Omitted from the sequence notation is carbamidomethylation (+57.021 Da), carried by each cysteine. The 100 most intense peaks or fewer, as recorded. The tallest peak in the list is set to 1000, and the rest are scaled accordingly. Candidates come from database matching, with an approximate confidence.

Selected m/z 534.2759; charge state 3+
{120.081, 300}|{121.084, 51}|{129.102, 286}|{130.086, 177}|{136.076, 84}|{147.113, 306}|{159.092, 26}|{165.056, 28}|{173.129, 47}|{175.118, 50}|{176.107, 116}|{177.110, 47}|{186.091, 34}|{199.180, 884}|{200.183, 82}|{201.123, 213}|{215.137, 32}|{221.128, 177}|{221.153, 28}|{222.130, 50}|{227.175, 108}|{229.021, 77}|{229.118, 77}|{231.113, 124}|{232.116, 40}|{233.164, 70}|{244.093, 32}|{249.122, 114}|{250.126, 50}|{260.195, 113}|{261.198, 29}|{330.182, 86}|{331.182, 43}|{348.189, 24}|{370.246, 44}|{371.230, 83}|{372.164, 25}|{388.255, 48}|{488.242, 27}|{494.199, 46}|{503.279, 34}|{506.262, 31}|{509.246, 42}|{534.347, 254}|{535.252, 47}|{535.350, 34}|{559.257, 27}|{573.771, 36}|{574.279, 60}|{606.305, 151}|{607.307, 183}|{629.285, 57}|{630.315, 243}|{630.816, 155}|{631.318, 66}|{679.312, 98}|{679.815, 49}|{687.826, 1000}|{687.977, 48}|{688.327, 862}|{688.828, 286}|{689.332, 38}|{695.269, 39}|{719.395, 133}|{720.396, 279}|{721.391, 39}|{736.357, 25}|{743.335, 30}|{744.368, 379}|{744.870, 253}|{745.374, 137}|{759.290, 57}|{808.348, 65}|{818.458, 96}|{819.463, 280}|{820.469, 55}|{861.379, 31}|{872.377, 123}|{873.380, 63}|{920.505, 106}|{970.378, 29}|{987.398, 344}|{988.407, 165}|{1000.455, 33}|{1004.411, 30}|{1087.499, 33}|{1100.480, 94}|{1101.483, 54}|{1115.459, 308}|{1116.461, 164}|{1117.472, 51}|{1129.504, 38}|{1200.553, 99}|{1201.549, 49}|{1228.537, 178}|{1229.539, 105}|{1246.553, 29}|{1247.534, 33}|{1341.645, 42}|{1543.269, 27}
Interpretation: LIDIERDNEDQLK (0.99)
Modifications: none
Monoisotopic mass: 1599.8104 Da
Intensity explained: 52%
Cleavages seen: 10 of 12
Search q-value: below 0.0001
From protein: Kinase suppressor of Ras 2 (KSR2, Q6VAB6)
Position in protein: 693-705
Taxon: Homo sapiens
Order taken from the database: D7-E9
Marked peaks:
- y11^2+, 687.826
- a2, 199.180
- y11^2+ iso1, 688.327
- y12^2+, 744.368
- y1, 147.113
- y1-H2O, 129.102
- y11^2+ iso2, 688.828
- y12^2+ iso1, 744.870
- y10^2+, 630.315
- internal-ID-CO, 201.123
- y1-NH3, 130.086
- y10^2+ iso1, 630.816
- y12^2+ iso2, 745.374
- y2, 260.195
- b2, 227.175
- y11-NH3^2+, 679.312
- y3-NH3, 371.230
- a2 iso1, 200.183
- internal-ID, 229.118
- y10^2+ iso2, 631.318
- y11-NH3^2+ iso1, 679.815
- y3, 388.255
- y3-H2O, 370.246
- b11, 1341.645
- y8^2+, 509.246
- y9-NH3, 1129.504
- y11^2+ iso3, 689.332
- y9^2+, 573.771
- y4, 503.279
- y8-NH3, 1000.455
- internal-NE, 244.093
- y7, 861.379
- y2 iso1, 261.198
Likely co-fragmented peptide: FTVLTESAAK, 2+, precursor 533.79. Ions: b2 249.122, b3 348.189, y6 606.305, y7 719.395, y8 818.458

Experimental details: This sample is of Homo sapiens origin. The proteins underwent trypsin digestion. Recorded with HCD fragmentation (instrument: Orbitrap Eclipse).